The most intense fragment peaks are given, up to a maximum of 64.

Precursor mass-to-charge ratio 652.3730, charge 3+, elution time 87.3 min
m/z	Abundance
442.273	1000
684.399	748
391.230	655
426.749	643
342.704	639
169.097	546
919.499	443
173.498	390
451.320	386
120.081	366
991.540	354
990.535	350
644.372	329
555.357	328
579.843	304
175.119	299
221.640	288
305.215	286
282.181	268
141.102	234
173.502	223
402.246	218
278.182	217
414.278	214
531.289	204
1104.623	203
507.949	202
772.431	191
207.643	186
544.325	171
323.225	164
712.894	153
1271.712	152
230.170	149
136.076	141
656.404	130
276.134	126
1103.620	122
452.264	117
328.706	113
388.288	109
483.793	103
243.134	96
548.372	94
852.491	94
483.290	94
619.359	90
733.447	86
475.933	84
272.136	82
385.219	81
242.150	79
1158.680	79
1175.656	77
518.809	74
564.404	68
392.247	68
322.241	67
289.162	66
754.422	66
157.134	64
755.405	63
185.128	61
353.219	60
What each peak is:
y1 175.12
y2 289.16
y3 402.25
y4 531.29
y5 644.37
y6 772.43
y7 919.50
y8 990.54
y9 1103.62
y11 1271.71
b1 442.27
b1++ 221.64
b2 555.36
b2++ 278.18
b3 684.40
b3++ 342.70
b4++ 391.23
b5 852.49
b5++ 426.75
b6++ 483.29
b7++ 518.81
y2-NH3 272.14
y3-NH3 385.22
y6-H2O 754.42
y6-NH3 755.41
a1 414.28
a3 656.40
PA-CO internal 141.10
AL-CO internal 157.13
PA internal 169.10
AL internal 185.13
QL internal 242.15
LE internal 243.13
FQ internal 276.13
PAL internal 282.18
PALA internal 353.22
Imm-F 120.08
intact tag 305.22
b6++ iso1 483.79
y8 iso1 991.54
Candidate: [TMTpro]-HLEPALAFQLELNR, probability 99%
Modified residues: a TMTpro tag on the N-terminus
Molecular formula: C83[13C]7H144N22[15N]2O24
Precursor mass error: +0.6 ppm
Intensity explained: 74%
Backbone bonds with an ion: 13 of 13
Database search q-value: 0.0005
Source protein: Acetyl-CoA carboxylase 1 (Acaca, P11497)
Protein positions: 1371-1384
Precursor neutral mass: 1954.097 Da

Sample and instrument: Organism of origin: Rattus norvegicus. Recorded for this sample: material: whole brain. For digestion, trypsin was used. Fragmentation was carried out by HCD, with Orbitrap Fusion as the instrument.